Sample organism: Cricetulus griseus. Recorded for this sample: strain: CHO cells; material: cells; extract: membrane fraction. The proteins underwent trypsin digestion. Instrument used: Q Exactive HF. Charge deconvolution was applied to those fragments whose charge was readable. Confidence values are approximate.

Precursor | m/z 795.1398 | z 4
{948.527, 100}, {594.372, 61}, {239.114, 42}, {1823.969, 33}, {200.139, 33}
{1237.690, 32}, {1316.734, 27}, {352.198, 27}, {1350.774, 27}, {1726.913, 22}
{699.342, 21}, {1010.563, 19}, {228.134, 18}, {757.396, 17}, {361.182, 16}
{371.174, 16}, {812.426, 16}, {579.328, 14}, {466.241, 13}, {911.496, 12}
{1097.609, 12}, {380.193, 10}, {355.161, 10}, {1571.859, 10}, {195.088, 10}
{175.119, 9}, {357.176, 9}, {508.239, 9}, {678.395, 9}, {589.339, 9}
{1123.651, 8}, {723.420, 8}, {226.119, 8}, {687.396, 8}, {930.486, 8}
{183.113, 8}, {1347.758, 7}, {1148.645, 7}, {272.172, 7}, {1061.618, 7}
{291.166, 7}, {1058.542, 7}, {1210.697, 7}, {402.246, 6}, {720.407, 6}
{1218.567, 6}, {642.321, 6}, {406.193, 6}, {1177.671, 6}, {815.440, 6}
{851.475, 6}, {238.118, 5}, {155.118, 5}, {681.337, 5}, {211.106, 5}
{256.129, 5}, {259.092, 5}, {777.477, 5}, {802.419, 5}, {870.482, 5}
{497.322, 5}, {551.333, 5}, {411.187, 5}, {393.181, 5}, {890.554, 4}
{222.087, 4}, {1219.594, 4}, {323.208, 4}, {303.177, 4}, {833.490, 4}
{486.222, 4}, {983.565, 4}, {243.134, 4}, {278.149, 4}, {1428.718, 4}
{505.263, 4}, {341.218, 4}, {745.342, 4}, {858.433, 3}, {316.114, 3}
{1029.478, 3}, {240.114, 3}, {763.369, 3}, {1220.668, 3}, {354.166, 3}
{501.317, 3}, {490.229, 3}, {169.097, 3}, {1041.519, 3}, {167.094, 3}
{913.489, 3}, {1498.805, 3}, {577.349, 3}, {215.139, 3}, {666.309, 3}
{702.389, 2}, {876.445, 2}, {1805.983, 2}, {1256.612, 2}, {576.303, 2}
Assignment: EGSLSPASVSSDTLSDLGISALQDGLAFHM(ox)R (prob. 0.45) / RTSPEAAVNVTSSHC(cam)AQASGC(cam)AVRAHPSLR (prob. 0.05) / none of these (prob. 0.50)
Observed mass: 3176.530 Da
Explained peaks (best match): y1 at 175.119, b7 at 642.321, y12++ at 681.337, y14-H2O++ at 757.396, b13 at 1218.567, y11-H2O at 1256.612, b29++ at 1428.718